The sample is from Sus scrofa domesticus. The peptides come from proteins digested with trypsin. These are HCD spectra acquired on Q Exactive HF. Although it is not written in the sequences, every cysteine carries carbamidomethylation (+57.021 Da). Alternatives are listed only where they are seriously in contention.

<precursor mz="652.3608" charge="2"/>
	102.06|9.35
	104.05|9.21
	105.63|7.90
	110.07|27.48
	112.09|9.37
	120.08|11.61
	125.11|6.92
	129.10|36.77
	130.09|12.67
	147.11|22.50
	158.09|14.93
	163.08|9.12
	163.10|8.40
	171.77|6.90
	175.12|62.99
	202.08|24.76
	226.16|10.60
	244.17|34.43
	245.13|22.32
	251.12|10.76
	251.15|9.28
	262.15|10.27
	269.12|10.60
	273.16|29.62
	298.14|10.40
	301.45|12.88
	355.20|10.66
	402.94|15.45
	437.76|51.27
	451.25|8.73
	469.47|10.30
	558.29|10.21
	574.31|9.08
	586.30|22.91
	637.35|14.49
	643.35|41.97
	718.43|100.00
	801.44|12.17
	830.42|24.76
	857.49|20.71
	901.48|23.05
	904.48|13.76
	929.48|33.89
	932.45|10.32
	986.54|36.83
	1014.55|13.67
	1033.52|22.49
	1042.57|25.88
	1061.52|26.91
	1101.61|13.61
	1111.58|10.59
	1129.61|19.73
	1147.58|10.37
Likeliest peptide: SGGVERPFVLSR (0.99)
PTMs: none | Elemental formula: C57H94N18O17 | Mass error: +2.0 ppm | Order not fixed by the main ion series: S1-G3, V4-E5, P7-F8
Identified fragments: 175.12: y1, 262.15: y2, 718.43: y6, 437.76: y7++, 202.08: b3, 586.30: b6, 830.42: b8, 929.48: b9, 1042.57: b10, 1129.61: b11, 158.09: y1-NH3, 245.13: y2-NH3, 857.49: y7-NH3, 986.54: y8-NH3, 1111.58: b11-H2O, 901.48: a9, 1101.61: a11, 643.35: p-H2O++, 102.06: Imm-E, 112.09: Imm-R-NH3, 120.08: Imm-F